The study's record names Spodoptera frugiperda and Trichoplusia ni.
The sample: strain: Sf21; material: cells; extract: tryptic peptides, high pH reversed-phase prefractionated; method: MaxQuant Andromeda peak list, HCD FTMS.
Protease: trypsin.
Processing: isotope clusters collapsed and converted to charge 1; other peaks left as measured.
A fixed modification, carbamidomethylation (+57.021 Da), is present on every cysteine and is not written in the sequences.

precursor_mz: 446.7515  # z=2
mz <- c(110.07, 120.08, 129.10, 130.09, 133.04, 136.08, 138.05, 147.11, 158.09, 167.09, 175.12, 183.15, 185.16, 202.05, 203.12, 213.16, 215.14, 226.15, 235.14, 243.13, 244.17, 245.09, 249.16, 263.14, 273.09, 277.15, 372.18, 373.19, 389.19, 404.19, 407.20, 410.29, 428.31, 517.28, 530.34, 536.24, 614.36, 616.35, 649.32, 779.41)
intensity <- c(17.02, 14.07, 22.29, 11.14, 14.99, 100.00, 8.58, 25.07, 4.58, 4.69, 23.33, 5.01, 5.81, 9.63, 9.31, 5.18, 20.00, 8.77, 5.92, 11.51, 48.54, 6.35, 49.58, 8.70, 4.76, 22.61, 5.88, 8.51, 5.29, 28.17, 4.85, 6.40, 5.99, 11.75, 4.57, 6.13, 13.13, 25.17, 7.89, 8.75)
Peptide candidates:
#1 LYVICPK	0.99
Mods: only the fixed ones
Formula: C42H69N9O10S
Share of listed intensity explained: 67%
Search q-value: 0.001
Protein match: Ribosomal protein (SFRICE_022352, A0A2H1VQQ5)
Neutral mass: 891.488 Da
Marked peaks: 129.10 y1-H2O, 130.09 y1-NH3, 133.04 imm C(cam), 136.08 imm Y, 147.11 y1, 185.16 int. VI-CO, 213.16 int. VI, 226.15 y2-H2O, 235.14 int. YV-CO, 244.17 y2, 249.16 a2, 263.14 int. YV, 277.15 b2, 373.19 int. VIC, 404.19 y3, 517.28 y4, 616.35 y5, 779.41 y6